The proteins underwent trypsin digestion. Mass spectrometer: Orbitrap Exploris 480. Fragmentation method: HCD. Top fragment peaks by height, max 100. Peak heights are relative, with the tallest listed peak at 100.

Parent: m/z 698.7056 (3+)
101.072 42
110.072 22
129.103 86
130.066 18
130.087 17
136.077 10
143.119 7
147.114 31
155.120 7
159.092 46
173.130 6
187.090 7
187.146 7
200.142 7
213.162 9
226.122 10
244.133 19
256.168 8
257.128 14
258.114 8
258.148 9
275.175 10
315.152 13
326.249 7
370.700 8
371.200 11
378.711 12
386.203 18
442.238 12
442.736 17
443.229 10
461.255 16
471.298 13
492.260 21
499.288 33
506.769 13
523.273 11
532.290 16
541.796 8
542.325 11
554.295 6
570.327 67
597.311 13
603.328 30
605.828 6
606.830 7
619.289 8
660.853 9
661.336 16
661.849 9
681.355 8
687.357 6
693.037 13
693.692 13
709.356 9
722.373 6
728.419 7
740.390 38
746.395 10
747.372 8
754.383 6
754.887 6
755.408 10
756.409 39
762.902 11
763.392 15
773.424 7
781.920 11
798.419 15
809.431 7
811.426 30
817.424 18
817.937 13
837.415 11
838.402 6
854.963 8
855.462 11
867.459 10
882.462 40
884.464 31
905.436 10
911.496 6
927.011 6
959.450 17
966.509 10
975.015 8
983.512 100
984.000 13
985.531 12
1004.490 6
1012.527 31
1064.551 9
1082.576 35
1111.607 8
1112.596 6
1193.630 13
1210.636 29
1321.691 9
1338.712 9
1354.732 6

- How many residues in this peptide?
  Residues: 19.

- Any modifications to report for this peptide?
  Modifications to report: none.

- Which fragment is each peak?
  [(983.512, "y9"), (129.103, "y1-H2O"), (570.327, "b6"), (159.092, "immonium W"), (101.072, "immonium Q"), (882.462, "y8"), (756.409, "b7"), (740.390, "y6"), (1082.576, "y10"), (499.288, "b5"), (1012.527, "b9"), (147.114, "y1"), (884.464, "b8"), (603.328, "y5"), (811.426, "y7"), (1210.636, "y11"), (110.072, "immonium H"), (492.260, "y9(2+)"), (244.133, "b2"), (817.424, "b16(2+)"), (386.203, "b4"), (442.736, "b8(2+)"), (130.087, "y1-NH3"), (461.255, "y3"), (532.290, "y4"), (661.336, "y12-NH3(2+)"), (798.419, "y14(2+)"), (257.128, "QQ internal"), (506.769, "b9(2+)"), (1193.630, "y11-NH3"), (471.298, "a5"), (597.311, "y11-NH3(2+)"), (693.037, "precursor-NH3(3+)"), (378.711, "b7(2+)"), (781.920, "b15(2+)"), (762.902, "y13(2+)"), (855.462, "y15(2+)+i"), (867.459, "b8-NH3"), (275.175, "y2"), (746.395, "b14(2+)"), (226.122, "b2-H2O"), (1064.551, "y10-H2O"), (258.148, "y2-NH3"), (1321.691, "y12-NH3"), (1338.712, "y12"), (660.853, "y12-H2O(2+)"), (541.796, "y10(2+)"), (1111.607, "b10"), (370.700, "y6(2+)"), (854.963, "y15(2+)"), (256.168, "AAL internal"), (606.830, "b11(2+)"), (728.419, "a7"), (605.828, "y11(2+)"), (754.887, "y13-NH3(2+)+i"), (1354.732, "b13"), (754.383, "y13-NH3(2+)")]

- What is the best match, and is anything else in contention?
  KDAALAWQQVTAAHAAWQK
Probability: 99%

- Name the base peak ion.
  The m/z 983.512 peak is y9, meaning the last 9 residues (TAAHAAWQK), charge 1+.